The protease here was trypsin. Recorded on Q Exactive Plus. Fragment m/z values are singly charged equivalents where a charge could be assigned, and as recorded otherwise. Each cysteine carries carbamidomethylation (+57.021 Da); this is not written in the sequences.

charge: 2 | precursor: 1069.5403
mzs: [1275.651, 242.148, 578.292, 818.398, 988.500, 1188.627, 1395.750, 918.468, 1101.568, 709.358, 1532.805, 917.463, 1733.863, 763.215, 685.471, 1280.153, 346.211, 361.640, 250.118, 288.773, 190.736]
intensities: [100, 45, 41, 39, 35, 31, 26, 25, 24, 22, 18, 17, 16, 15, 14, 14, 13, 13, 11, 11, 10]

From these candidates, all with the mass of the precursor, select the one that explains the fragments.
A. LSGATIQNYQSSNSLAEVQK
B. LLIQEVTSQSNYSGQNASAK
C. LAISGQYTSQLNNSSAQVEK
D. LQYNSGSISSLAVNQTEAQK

D (LQYNSGSISSLAVNQTEAQK).

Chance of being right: 99%
Interpreted peaks: 346.211 is y_3, 818.398 is y_7, 917.463 is y_8, 988.500 is y_9, 1101.568 is y_10, 1188.627 is y_11, 1275.651 is y_12, 1532.805 is y_15, 1733.863 is y_17, 242.148 is b_2